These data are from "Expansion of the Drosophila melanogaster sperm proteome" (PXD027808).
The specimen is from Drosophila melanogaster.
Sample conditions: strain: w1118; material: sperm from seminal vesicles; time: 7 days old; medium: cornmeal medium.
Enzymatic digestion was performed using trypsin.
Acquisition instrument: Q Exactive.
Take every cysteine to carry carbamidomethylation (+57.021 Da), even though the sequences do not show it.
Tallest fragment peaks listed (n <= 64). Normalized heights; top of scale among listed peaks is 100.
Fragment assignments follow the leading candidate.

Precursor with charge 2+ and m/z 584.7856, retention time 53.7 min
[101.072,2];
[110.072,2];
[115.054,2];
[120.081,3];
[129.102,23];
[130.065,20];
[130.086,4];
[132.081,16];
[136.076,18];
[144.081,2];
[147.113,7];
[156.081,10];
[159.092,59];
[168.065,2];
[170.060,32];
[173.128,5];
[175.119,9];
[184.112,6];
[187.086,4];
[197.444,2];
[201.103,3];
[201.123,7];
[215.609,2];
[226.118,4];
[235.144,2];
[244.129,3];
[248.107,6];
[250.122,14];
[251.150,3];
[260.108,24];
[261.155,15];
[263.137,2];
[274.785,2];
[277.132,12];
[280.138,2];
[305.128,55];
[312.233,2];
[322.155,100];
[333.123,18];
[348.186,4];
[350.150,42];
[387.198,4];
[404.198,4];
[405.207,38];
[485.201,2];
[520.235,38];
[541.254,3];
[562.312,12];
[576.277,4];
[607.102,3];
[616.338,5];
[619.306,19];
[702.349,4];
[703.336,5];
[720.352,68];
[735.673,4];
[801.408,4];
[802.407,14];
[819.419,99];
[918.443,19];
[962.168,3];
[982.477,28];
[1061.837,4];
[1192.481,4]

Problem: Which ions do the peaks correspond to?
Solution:
mz,ion
147.113,y1
261.155,y2
348.186,y3
405.207,y4
520.235,y5
619.306,y6
720.352,y7
819.419,y8
982.477,y9
350.150,b2
129.102,y1-H2O
130.086,y1-NH3
244.129,y2-NH3
387.198,y4-H2O
702.349,y7-H2O
801.408,y8-H2O
322.155,a2
576.277,p-NH3^2
173.128,internal VT-CO
201.123,internal VT
235.144,internal YV-CO
263.137,internal YV
136.076,immonium Y
159.092,immonium W

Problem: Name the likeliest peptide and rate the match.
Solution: WYVTVDGSNK
Assignment confidence: near certain, 99%